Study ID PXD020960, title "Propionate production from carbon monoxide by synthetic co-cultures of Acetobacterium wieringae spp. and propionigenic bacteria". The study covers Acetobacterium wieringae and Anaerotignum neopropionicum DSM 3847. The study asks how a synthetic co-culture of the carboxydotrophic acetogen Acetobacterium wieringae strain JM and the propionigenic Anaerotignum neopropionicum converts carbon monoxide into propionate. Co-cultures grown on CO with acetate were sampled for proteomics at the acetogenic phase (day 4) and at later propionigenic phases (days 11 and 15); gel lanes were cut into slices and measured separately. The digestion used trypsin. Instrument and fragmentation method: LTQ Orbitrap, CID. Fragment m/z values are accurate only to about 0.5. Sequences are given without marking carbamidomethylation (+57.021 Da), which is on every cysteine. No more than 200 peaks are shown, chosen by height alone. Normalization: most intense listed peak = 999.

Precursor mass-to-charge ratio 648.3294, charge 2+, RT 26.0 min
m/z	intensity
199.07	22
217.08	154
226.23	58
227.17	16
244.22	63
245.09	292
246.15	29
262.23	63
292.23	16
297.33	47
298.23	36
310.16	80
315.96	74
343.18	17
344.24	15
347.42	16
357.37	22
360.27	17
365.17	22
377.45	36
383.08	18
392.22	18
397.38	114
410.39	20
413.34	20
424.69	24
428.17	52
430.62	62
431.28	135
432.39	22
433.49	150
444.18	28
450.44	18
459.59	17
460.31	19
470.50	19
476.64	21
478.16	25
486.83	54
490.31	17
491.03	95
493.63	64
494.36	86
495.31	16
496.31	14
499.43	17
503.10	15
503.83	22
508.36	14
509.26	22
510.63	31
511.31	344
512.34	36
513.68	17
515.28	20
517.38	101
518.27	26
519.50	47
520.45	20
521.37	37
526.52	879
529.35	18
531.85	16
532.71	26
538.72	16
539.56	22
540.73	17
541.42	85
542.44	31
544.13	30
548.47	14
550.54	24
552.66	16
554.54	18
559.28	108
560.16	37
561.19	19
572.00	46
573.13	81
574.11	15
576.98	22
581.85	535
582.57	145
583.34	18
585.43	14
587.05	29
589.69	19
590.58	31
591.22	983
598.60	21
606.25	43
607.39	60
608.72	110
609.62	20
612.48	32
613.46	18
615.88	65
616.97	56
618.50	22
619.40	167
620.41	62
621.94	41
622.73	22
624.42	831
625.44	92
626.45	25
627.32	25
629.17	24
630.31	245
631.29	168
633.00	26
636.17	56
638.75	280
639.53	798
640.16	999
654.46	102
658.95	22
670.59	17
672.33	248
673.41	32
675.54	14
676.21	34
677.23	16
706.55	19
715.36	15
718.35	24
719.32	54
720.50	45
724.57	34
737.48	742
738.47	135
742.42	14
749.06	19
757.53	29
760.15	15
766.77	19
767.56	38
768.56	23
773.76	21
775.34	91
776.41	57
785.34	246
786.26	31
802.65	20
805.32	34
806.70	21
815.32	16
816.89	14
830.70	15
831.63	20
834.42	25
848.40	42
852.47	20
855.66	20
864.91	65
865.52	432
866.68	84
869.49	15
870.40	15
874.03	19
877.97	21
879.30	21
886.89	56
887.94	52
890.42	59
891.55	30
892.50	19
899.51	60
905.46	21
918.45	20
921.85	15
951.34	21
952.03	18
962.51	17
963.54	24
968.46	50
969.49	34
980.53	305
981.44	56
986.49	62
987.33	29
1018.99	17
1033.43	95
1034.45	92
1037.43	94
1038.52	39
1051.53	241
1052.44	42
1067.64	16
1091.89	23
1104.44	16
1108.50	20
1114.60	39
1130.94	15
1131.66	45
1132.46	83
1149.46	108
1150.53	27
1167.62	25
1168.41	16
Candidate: DEADKIINSYK (secure)
Mods: none; Formula: C56H90N14O21; Theoretical neutral mass: 1294.6405 Da; Precursor mass error: +2.9 ppm; Share of listed intensity explained: 63%; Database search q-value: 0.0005; Protein: Clostridial hydrophobic W (FXB42_06730, A0A5D0WQQ7); Protein positions: 301-311; Taxon: Acetobacterium wieringae; Neutral mass: 1294.644 Da; Order not fixed by the main ion series: none
Interpreted peaks: y_2 at 310.16; y_3 at 397.38; y_4 at 511.31; y_5 at 624.42; y_6 at 737.48; y_7 at 865.52; y_7^2 at 433.49; y_8 at 980.53; y_8^2 at 491.03; y_9 at 1051.53; y_9^2 at 526.52; y_10^2 at 591.22; b_2 at 245.09; b_4 at 431.28; b_5 at 559.28; b_6 at 672.33; b_7 at 785.34; b_8 at 899.51; b_9 at 986.49; b_10 at 1149.46; y_8-17 at 963.54; y_9-18^2 at 517.38; y_10-18^2 at 581.85; b_9-18 at 968.46; b_10-17 at 1132.46; a_2 at 217.08; p-18^2 at 639.53; p-17^2 at 640.16; b_4 13C at 432.39; y_4 13C at 512.34; b_5 13C at 560.16; y_5 13C at 625.44; b_6 13C at 673.41; y_6 13C at 738.47; b_7 13C at 786.26; y_7 13C at 866.68; y_8 13C at 981.44; b_9 13C at 987.33; y_9 13C at 1052.44; b_10 13C at 1150.53